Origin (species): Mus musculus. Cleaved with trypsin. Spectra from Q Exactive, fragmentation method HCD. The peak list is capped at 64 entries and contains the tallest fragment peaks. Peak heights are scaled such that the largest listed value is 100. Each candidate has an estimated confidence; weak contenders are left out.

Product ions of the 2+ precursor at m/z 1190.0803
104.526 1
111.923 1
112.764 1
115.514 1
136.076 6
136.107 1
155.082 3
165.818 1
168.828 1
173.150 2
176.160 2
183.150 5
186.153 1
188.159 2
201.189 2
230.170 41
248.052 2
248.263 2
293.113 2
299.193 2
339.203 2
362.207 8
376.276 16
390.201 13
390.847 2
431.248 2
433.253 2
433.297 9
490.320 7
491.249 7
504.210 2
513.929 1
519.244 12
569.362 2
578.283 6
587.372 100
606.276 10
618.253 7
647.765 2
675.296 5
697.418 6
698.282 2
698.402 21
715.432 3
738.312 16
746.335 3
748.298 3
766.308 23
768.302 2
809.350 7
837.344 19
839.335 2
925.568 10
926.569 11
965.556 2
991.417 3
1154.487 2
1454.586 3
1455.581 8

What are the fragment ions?
376.276 → y1
433.297 → y2
490.320 → y3
587.372 → y4
715.432 → y5
925.568 → y7
390.201 → b1
519.244 → b2
606.276 → b3
766.308 → b4
837.344 → b5
991.417 → b7
1154.487 → b8
1454.586 → b11
569.362 → y4-H2O
698.402 → y5-NH3
748.298 → b4-H2O
362.207 → a1
491.249 → a2
578.283 → a3
738.312 → a4
809.350 → a5
155.082 → int PG
293.113 → int YE
339.203 → int PIQ
504.210 → int PGYEG
618.253 → int PGYEGN
136.076 → immonium Y
230.170 → intact tag
926.569 → y7 isotope

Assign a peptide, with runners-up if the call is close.
1. [+229.1629]-C[+57.0215]ESC[+57.0215]APGYEGNPIQPGGK[+229.1629] | 99%

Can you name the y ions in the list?
y1, y2, y3, y4, y5 and y7.